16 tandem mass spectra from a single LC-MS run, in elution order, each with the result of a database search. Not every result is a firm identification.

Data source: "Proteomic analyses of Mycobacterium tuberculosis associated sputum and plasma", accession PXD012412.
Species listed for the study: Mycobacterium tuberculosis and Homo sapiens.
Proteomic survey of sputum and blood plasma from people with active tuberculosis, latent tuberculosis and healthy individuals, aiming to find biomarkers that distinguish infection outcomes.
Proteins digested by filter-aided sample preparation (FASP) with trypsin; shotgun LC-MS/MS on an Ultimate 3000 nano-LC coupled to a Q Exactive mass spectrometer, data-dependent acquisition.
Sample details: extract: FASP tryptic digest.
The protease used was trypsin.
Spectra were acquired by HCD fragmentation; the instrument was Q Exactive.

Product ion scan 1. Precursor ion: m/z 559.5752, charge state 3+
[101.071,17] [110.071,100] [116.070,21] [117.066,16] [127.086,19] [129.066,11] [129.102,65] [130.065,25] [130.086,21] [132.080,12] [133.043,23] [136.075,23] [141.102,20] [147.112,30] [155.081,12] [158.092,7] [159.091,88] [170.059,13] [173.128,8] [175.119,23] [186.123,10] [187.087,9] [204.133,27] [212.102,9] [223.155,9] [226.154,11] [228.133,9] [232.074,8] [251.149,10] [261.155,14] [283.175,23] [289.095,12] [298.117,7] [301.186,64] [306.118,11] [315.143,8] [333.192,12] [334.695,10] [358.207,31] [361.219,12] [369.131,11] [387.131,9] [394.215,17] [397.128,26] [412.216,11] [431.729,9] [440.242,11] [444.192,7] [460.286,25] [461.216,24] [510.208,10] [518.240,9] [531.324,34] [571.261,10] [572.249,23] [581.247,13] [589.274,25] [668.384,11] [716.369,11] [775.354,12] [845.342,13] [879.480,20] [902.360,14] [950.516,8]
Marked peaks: {"101.07": "immonium Q", "129.10": "y1-H2O", "130.09": "y1-NH3", "133.04": "immonium C(cam)", "147.11": "y1", "159.09": "immonium W", "186.12": "y2-H2O", "204.13": "y2", "226.15": "b2", "283.18": "y3-H2O", "301.19": "y3", "412.22": "b3", "444.19": "y4-NH3", "461.22": "y4", "572.25": "b4", "589.27": "y5", "775.35": "y6", "902.36": "b7"}
Ranked matches:
1) KPE[+57.0215]C[+57.0215]QSDWQC[+57.0215]PGK	0.50
2) [+57.0215]-KPEC[+57.0215]QSDWQC[+57.0215]PGK	0.15
3) KPEC[+57.0215]QSD[+57.0215]WQC[+57.0215]PGK	0.05
These differ only in where the modification sits.

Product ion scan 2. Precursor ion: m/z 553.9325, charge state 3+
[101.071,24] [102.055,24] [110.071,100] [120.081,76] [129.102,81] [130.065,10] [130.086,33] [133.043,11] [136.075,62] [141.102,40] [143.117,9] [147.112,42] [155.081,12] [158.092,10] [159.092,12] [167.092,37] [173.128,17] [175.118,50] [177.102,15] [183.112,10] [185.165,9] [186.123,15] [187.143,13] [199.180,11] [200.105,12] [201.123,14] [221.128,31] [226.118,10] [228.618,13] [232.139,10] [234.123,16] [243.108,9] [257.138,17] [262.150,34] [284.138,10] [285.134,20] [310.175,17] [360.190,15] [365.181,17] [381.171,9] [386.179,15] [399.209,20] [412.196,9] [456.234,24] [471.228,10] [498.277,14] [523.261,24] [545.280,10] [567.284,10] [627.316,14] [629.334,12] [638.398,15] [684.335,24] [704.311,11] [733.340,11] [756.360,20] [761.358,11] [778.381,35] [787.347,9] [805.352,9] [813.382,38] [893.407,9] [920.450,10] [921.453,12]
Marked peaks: -
Ranked matches: not identified

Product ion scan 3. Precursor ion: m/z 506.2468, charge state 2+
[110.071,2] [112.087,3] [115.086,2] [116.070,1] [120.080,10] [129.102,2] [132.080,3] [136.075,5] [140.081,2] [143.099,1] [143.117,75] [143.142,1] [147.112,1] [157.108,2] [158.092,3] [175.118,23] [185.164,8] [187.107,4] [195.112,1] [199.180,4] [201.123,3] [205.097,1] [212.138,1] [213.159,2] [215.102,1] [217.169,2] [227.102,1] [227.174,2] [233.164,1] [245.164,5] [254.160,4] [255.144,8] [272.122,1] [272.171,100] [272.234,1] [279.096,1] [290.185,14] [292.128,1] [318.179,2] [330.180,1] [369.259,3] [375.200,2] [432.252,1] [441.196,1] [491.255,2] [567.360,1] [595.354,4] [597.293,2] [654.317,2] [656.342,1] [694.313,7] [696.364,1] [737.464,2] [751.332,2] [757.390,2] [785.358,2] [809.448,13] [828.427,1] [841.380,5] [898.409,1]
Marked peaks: {"112.09": "immonium R-NH3", "120.08": "immonium F", "136.08": "immonium Y", "143.12": "a1", "157.11": "y1-H2O", "158.09": "y1-NH3", "175.12": "y1", "205.10": "int. FG", "254.16": "y2-H2O", "255.14": "y2-NH3", "272.17": "y2", "279.10": "int. YD", "290.19": "a2", "292.13": "int. FGS", "318.18": "b2", "375.20": "b3", "694.31": "y6", "841.38": "y7"}
Ranked matches:
1) [+57.0215]-IFGSYDPR	0.70

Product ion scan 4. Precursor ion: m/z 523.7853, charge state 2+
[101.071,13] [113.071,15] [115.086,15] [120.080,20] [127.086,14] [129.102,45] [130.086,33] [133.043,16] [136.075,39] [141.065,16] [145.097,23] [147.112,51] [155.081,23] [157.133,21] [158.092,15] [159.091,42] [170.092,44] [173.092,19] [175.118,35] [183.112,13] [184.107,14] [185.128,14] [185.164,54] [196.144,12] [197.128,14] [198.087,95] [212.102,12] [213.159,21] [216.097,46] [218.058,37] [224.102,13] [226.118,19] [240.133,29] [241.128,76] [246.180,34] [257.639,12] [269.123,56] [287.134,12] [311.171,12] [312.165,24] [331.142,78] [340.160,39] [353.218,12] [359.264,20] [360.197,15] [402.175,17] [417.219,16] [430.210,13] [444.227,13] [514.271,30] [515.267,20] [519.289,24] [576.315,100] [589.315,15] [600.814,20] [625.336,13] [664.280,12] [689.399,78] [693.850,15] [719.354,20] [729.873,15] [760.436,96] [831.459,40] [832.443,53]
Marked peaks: {"129.10": "y1-H2O", "130.09": "y1-NH3", "133.04": "immonium C(cam)", "147.11": "y1", "198.09": "b3-H2O", "216.10": "b3", "246.18": "y2", "269.12": "b4-H2O", "287.13": "b4", "331.14": "int. LGC[+57.0215]", "340.16": "b5-H2O", "359.26": "y3", "430.21": "int. GC[+57.0215]LV", "444.23": "int. LGC[+57.0215]L", "515.27": "p-NH3 2+", "519.29": "y4", "576.32": "y5", "689.40": "y6", "760.44": "y7"}
Ranked matches:
1) GGTAALGC[+57.0215]LVK	0.99
Molecular formula: C44H79N13O14S; Cleavage: one end was not made by the enzyme; Order taken from the database: G1-T3

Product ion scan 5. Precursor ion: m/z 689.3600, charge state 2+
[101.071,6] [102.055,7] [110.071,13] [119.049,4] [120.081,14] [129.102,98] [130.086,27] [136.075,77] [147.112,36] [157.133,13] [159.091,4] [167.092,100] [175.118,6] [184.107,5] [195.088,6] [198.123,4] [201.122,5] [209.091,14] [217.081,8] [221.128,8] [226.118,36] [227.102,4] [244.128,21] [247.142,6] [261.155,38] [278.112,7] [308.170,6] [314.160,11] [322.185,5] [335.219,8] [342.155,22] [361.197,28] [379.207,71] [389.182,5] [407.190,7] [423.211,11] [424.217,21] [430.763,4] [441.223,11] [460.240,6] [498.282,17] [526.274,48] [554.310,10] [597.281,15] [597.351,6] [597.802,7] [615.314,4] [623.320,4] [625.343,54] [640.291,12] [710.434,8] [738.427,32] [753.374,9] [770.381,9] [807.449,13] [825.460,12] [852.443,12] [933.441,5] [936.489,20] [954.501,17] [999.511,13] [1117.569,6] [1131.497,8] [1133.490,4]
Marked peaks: {"102.06": "immonium E", "110.07": "immonium H", "120.08": "immonium F", "129.10": "y1-H2O", "130.09": "y1-NH3", "136.08": "immonium Y", "147.11": "y1", "157.13": "a2", "201.12": "int. IS", "217.08": "int. SE", "244.13": "y2-NH3", "247.14": "int. FV", "261.16": "y2", "278.11": "int. YN", "308.17": "int. LH[+57.0215]", "314.16": "int. H[+57.0215]F-CO", "342.16": "int. H[+57.0215]F", "361.20": "b3-H2O", "379.21": "b3", "407.19": "y3-NH3", "424.22": "y3", "441.22": "int. H[+57.0215]FV", "498.28": "a4", "526.27": "b4", "554.31": "int. LH[+57.0215]FV", "597.35": "a5", "625.34": "b5", "640.29": "y5", "710.43": "a6", "738.43": "b6", "753.37": "y6", "807.45": "b7-H2O", "825.46": "b7", "852.44": "y7", "936.49": "b8-H2O", "954.50": "b8", "999.51": "y8", "1117.57": "b9"}
Ranked matches:
1) ALH[+57.0215]FVISEYNK	0.50
2) [+57.0215]-ALHFVISEYNK	0.20
These differ only in where the modification sits.

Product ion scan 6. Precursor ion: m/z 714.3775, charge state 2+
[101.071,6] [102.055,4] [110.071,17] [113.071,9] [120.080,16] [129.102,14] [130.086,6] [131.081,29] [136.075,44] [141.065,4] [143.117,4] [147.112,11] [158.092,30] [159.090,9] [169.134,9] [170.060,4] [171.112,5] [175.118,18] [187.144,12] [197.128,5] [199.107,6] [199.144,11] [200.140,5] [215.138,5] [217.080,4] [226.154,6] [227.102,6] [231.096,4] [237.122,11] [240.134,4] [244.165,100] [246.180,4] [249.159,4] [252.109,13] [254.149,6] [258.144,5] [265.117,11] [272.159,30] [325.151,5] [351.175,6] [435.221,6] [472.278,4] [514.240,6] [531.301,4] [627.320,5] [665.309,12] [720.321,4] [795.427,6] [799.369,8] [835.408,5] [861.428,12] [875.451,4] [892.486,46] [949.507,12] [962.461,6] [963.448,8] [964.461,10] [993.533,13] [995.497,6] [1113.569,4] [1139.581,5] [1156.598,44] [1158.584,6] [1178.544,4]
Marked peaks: {"131.08": "a1", "136.08": "immonium Y", "158.09": "y1-NH3", "171.11": "int. TP-CO", "175.12": "y1", "199.11": "int. TP", "237.12": "int. YT-CO", "244.17": "a2", "254.15": "b2-H2O", "265.12": "int. YT", "272.16": "b2", "435.22": "b3", "795.43": "y7", "875.45": "y8-NH3", "892.49": "y8", "993.53": "y9", "1139.58": "y10-NH3", "1156.60": "y10"}
Ranked matches:
1) [+57.0215]-TIYTPGSTVLYR	0.35

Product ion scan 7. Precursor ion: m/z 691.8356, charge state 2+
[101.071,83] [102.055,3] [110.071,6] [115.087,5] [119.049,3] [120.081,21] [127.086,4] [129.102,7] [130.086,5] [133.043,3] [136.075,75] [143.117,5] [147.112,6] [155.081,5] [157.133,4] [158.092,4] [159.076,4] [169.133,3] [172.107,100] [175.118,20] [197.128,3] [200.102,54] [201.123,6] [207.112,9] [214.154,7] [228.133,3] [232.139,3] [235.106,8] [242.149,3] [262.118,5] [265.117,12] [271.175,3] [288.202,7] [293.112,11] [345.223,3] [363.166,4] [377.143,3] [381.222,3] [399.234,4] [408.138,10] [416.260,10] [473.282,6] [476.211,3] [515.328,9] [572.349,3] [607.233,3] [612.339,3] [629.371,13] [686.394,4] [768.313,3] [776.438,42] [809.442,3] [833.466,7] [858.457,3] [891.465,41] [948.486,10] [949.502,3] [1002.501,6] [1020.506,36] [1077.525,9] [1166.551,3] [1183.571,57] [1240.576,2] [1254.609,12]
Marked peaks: {"101.07": "a1", "102.06": "immonium E", "120.08": "immonium F", "136.08": "immonium Y", "158.09": "y1-NH3", "172.11": "a2", "175.12": "y1", "200.10": "b2", "207.11": "int. AY-CO", "214.15": "int. QL-CO", "228.13": "int. VQ", "235.11": "int. AY", "242.15": "int. QL", "262.12": "int. FN", "265.12": "int. YE-CO", "271.18": "y2-NH3", "288.20": "y2", "293.11": "int. YE", "363.17": "b3", "377.14": "int. DFN", "399.23": "y3-NH3", "408.14": "int. YED", "416.26": "y3", "476.21": "int. DFNV", "515.33": "y4", "607.23": "b5", "612.34": "y5-NH3", "629.37": "y5", "776.44": "y6", "891.47": "y7", "1002.50": "y8-H2O", "1020.51": "y8", "1166.55": "y9-NH3", "1183.57": "y9", "1254.61": "y10"}
Ranked matches:
1) [+57.0215]-AAYEDFNVQLR	0.85
Molecular formula: C61H91N17O20; Order taken from the database: none

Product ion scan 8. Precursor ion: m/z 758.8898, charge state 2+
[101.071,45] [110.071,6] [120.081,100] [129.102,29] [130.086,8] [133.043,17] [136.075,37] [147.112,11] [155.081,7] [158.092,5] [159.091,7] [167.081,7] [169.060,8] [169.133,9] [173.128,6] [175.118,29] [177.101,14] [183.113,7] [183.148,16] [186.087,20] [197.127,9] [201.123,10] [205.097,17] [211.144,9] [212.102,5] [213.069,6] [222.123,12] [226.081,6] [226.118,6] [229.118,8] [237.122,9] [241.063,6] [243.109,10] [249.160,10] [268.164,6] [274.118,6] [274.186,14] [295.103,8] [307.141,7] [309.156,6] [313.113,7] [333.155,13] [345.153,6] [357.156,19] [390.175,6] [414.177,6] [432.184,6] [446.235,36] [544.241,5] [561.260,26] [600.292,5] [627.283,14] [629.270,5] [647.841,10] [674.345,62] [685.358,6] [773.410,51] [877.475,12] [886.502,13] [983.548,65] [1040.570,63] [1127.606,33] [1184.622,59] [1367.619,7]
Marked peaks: {"101.07": "immonium Q", "120.08": "immonium F", "155.08": "int. GP", "158.09": "y1-NH3", "175.12": "y1", "177.10": "a2", "183.15": "int. PI-CO", "186.09": "int. GQ", "201.12": "int. LD-CO", "205.10": "b2", "211.14": "int. PI", "229.12": "int. LD", "243.11": "int. GQG", "268.16": "int. GPI", "274.19": "y2", "333.16": "b3", "390.18": "b4", "446.24": "y3", "561.26": "y4", "647.84": "y12-H2O 2+", "674.35": "y5", "685.36": "y13 2+", "773.41": "y6", "886.50": "y7", "983.55": "y8", "1040.57": "y9", "1127.61": "y10", "1184.62": "y11"}
Ranked matches:
1) FGQGSGPIVLDD[+57.0215]VR	0.70

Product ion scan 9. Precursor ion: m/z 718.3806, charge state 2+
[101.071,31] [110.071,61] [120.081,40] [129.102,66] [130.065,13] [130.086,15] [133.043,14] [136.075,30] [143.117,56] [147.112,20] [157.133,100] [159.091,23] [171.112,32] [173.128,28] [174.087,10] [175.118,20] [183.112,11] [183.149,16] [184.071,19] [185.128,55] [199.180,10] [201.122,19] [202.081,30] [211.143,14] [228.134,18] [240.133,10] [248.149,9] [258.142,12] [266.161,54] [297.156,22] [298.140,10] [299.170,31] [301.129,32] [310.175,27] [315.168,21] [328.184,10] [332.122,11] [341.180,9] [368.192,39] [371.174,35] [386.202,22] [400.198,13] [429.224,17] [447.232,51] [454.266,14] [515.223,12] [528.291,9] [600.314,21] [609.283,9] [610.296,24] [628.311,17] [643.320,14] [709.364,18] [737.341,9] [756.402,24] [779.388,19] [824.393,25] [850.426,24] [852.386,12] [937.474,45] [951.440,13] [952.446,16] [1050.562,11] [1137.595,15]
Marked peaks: {"110.07": "immonium H", "136.08": "immonium Y", "157.13": "a2", "185.13": "b2", "297.16": "int. LNS-H2O", "299.17": "b3", "310.18": "y2", "315.17": "int. LNS", "328.18": "int. IDV", "368.19": "b4-H2O", "386.20": "b4", "400.20": "int. VYH", "429.22": "y3-H2O", "447.23": "y3", "515.22": "int. DVYH", "528.29": "int. VYHK", "610.30": "y4", "709.36": "y5", "824.39": "y6", "937.47": "y7", "1050.56": "y8", "1137.60": "y9"}
Ranked matches:
1) ALNSIIDVYHKY	0.99
Molecular formula: C67H102N16O19; Cleavage: one end was not made by the enzyme; Order taken from the database: A1-L2, K11-Y12

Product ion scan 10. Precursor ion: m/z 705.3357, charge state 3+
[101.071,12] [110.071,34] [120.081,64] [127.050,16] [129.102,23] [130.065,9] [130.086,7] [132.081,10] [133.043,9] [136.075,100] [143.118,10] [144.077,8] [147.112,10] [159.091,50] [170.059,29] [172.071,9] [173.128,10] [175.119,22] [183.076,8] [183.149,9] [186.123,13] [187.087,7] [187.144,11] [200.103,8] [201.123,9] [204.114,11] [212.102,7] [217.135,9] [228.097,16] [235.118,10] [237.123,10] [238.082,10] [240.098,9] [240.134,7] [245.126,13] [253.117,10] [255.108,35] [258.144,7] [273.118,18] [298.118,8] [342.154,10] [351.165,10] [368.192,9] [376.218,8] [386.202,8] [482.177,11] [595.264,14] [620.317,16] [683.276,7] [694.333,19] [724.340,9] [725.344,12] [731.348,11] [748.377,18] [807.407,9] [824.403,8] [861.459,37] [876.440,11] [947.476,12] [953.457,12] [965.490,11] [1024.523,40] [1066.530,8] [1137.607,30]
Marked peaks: {"110.07": "immonium H", "133.04": "a1", "136.08": "immonium Y", "253.12": "y2", "482.18": "b4", "595.26": "b5", "694.33": "b6", "748.38": "b14 2+", "807.41": "b7", "876.44": "b8-H2O", "947.48": "b9-H2O", "965.49": "b9"}
Ranked matches:
1) C[+57.0215]SPHLVLSALTSDNHGATYA	0.75

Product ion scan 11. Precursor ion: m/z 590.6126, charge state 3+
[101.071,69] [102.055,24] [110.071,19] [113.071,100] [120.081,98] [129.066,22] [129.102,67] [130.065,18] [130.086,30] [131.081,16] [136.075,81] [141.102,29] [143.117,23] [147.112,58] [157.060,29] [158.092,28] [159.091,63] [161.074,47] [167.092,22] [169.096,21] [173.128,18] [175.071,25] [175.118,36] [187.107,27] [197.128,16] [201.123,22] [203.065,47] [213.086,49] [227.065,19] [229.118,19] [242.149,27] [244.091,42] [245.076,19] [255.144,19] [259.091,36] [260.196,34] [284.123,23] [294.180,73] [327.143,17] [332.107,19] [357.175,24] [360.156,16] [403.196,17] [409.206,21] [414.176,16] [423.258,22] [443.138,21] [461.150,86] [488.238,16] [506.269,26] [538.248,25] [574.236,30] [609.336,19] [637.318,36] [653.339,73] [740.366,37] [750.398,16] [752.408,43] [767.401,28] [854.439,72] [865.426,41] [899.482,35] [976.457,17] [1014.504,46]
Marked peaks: {"101.07": "immonium Q", "102.06": "immonium E", "129.10": "y1-H2O", "130.09": "y1-NH3", "136.08": "immonium Y", "147.11": "y1", "159.09": "immonium W", "175.07": "a2", "203.07": "b2", "260.20": "y2", "332.11": "b3", "357.18": "int. IQD", "423.26": "y3", "443.14": "b4-H2O", "461.15": "b4", "574.24": "b5", "609.34": "y4", "767.40": "y6", "854.44": "y7"}
Ranked matches:
1) SDEEIQDVSGTWYLK	0.99
Molecular formula: C78H116N18O29; Cleavage: one end was not made by the enzyme; Order taken from the database: S1-D2, Q6-V8, G10-T11

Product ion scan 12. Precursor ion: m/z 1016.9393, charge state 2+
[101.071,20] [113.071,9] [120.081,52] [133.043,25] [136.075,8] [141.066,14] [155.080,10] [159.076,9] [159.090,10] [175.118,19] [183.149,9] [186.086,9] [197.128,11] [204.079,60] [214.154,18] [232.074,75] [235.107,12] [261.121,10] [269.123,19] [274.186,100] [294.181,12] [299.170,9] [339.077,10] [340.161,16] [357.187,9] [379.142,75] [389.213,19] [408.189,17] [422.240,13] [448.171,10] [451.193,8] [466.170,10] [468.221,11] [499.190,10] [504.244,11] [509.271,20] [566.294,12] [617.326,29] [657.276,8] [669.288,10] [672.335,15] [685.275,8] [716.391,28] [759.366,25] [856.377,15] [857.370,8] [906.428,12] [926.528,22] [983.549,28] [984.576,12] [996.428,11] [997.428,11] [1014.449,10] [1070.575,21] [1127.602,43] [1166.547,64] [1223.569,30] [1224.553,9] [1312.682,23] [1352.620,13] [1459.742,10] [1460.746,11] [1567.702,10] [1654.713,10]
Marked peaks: {"101.07": "immonium Q", "120.08": "immonium F", "133.04": "a1", "136.08": "immonium Y", "204.08": "a2", "232.07": "b2", "235.11": "int. FS", "261.12": "int. PY", "294.18": "y2", "379.14": "b3", "408.19": "int. PYF", "422.24": "y4", "466.17": "b4", "509.27": "y5", "672.34": "y6", "759.37": "y7", "906.43": "y8", "1166.55": "y10", "1352.62": "y11", "1567.70": "y13"}
Ranked matches:
1) C[+57.0215]AFSSQE[+57.0215]PYFSYSGAFK	0.75

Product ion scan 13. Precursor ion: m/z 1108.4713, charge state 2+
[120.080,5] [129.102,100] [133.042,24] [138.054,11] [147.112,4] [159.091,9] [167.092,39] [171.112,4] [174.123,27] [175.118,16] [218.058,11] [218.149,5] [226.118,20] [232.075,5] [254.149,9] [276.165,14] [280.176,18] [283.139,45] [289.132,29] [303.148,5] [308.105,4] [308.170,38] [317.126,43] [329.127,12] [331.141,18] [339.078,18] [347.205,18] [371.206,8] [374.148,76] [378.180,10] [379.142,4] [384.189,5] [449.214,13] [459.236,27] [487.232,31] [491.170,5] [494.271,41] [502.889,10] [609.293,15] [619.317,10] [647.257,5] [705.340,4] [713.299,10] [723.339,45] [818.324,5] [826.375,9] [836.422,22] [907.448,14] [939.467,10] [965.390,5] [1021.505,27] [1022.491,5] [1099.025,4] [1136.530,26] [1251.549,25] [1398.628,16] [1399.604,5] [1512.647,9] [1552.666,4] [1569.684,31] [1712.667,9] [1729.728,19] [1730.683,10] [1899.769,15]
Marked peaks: {"120.08": "immonium F", "129.10": "a1", "133.04": "immonium C(cam)", "171.11": "int. GL", "175.12": "y1", "218.06": "int. C[+57.0215]G", "276.17": "y2", "289.13": "a2", "317.13": "b2", "331.14": "int. C[+57.0215]GL", "347.21": "y3", "374.15": "b3", "459.24": "a4", "487.23": "b4", "491.17": "int. C[+57.0215]GLC[+57.0215]", "494.27": "y4", "609.29": "y5", "647.26": "b5", "723.34": "y6", "818.32": "b7", "836.42": "y7", "907.45": "y8", "965.39": "b8", "1021.51": "y9", "1136.53": "y10", "1251.55": "y11", "1398.63": "y12", "1552.67": "y14-NH3", "1569.68": "y14", "1729.73": "y15"}
Ranked matches:
1) [+57.0215]-VC[+57.0215]GLC[+57.0215]GNFDDNAINDFATR	0.90
Molecular formula: C91H138N28O33S2; Order taken from the database: V1-C2, G6-N7

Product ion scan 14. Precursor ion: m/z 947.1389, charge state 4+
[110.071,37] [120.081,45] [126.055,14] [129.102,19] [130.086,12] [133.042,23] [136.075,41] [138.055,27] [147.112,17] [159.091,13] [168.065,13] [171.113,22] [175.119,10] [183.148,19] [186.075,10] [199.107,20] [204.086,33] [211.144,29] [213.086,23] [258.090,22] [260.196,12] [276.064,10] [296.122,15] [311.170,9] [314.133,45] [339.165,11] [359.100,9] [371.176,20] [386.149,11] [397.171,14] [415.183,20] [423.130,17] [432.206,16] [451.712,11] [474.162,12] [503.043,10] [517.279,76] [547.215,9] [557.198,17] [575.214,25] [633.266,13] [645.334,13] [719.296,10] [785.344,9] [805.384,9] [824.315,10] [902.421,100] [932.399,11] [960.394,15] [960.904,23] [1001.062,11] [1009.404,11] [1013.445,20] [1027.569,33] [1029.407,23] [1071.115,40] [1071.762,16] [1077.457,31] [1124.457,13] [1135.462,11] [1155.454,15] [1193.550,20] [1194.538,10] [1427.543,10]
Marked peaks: {"110.07": "immonium H", "120.08": "immonium F", "129.10": "y1-H2O", "130.09": "y1-NH3", "133.04": "immonium C(cam)", "136.08": "immonium Y", "147.11": "y1", "159.09": "immonium W", "171.11": "a2", "183.15": "int. PL-CO", "199.11": "b2", "211.14": "int. PL", "213.09": "int. PD", "258.09": "int. C[+57.0215]P", "260.20": "y2", "276.06": "int. C[+57.0215]D", "296.12": "b3-H2O", "314.13": "b3", "371.18": "int. C[+57.0215]PL", "386.15": "int. QPC[+57.0215]", "397.17": "b4-H2O", "415.18": "b4", "423.13": "int. FC[+57.0215]D", "451.71": "y8 2+", "474.16": "int. PDTC[+57.0215]", "517.28": "y4", "547.22": "a5", "557.20": "b5-H2O", "575.21": "b5", "633.27": "int. PLFC[+57.0215]D", "645.33": "y6", "785.34": "b7", "805.38": "y7", "902.42": "y8", "960.39": "y16 2+", "1001.06": "y24 3+", "1013.45": "y9-NH3", "1071.12": "y26 3+", "1077.46": "y18 2+", "1124.46": "y27 3+", "1193.55": "y10", "1427.54": "y23 2+"}
Ranked matches:
1) TPDTC[+57.0215]PLFC[+57.0215]DFYN[+0.9840]PHGGC[+57.0215]EWHYQPC[+57.0215]GAPC[+57.0215]LK	0.65
2) TPDTC[+57.0215]PLFC[+57.0215]DFYNPHGGC[+57.0215]EWHYQPC[+57.0215]GAPC[+57.0215]LK at M+1	0.35

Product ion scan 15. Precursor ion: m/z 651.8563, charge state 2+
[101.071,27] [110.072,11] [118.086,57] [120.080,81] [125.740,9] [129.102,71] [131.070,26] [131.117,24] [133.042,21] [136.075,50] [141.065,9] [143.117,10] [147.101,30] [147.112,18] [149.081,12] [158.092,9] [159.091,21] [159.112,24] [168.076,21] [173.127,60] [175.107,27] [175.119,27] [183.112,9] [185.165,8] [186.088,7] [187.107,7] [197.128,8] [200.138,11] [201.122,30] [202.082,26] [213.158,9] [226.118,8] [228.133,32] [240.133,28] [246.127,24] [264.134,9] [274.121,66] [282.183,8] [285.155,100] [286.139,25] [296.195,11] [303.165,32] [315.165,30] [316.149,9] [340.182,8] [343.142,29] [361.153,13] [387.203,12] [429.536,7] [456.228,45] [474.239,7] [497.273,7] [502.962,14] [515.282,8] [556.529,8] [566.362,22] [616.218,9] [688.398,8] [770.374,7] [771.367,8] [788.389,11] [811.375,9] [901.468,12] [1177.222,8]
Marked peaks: {"101.07": "immonium Q", "118.09": "y1", "133.04": "immonium C(cam)", "175.11": "y2", "246.13": "a2", "274.12": "b2", "285.16": "y3-H2O", "286.14": "y3-NH3", "303.17": "y3", "315.17": "int. ISN", "343.14": "int. C[+57.0215]LS-H2O", "361.15": "int. C[+57.0215]LS", "387.20": "b3", "456.23": "b4-H2O", "474.24": "b4", "770.37": "b7-H2O", "771.37": "b7-NH3", "788.39": "b7", "901.47": "b8"}
Ranked matches:
1) LC[+57.0215]LSISNLVQGV	0.99
Molecular formula: C56H99N15O18S; Cleavage: one end was not made by the enzyme; Order taken from the database: L1-C2, I5-N7

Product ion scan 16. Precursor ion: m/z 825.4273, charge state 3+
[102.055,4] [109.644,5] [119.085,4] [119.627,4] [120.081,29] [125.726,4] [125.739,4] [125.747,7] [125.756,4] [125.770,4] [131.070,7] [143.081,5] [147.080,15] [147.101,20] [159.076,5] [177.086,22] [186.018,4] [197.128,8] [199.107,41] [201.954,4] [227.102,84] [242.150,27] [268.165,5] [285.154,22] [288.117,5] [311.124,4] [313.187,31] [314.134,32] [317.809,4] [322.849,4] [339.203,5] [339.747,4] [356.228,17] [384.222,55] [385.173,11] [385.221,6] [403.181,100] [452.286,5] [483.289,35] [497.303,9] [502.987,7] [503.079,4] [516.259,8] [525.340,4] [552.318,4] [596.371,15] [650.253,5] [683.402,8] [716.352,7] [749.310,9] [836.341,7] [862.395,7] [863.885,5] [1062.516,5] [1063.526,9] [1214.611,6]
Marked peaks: {"102.06": "immonium E", "120.08": "immonium F", "143.08": "b2", "159.08": "y2-H2O", "177.09": "y2", "199.11": "int. PE-CO", "227.10": "int. PE", "242.15": "b3", "288.12": "y3-H2O", "313.19": "b4", "314.13": "int. SPE", "356.23": "a5", "384.22": "b5", "385.17": "y4-H2O", "403.18": "y4", "483.29": "b6", "516.26": "y5", "596.37": "b7", "683.40": "b8", "749.31": "int. PEEFM[+15.9949]V"}
Ranked matches:
1) AAVAAVLSPEEFM[+15.9949]VLLDSVLPESA	0.90
Molecular formula: C111H180N24O37S; Cleavage: one end was not made by the enzyme; Order taken from the database: P9-V19, P21-E22, S23-A24